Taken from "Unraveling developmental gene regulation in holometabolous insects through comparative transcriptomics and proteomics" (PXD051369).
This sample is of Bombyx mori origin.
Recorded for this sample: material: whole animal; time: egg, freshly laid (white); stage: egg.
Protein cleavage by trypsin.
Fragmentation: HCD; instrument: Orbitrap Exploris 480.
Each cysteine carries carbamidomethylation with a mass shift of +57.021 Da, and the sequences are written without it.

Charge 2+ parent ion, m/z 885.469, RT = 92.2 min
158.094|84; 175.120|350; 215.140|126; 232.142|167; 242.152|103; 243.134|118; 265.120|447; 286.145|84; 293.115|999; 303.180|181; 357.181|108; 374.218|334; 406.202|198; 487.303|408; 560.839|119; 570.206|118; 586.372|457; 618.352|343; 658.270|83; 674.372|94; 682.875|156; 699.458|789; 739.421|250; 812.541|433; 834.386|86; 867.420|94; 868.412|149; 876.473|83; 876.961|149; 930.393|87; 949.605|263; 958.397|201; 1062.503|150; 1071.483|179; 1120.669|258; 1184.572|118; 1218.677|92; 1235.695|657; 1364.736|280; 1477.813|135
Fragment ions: 175.120: y1; 232.142: y2; 303.180: y3; 374.218: y4; 487.303: y5; 586.372: y6; 699.458: y7; 812.541: y8; 949.605: y9; 1120.669: y11; 560.839: y11++; 1235.695: y12; 618.352: y12++; 1364.736: y13; 682.875: y13++; 1477.813: y14; 739.421: y14++; 293.115: b2; 406.202: b3; 958.397: b8; 1071.483: b9; 1184.572: b10; 158.094: y1-NH3; 1218.677: y12-NH3; 265.120: a2; 876.473: p-H2O++; 876.961: p-NH3++; 215.140: internal EL-CO; 243.134: internal EL
Assignment: YELEN[Deamidated]GNHIIVLAAGR
Reliability: 99%
Modifications: deamidation on N5 | Monoisotopic mass: 1768.9108 Da | Share of listed intensity explained: 88% | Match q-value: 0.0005 | Protein's organism: Bombyx mori | Neutral mass: 1768.923 Da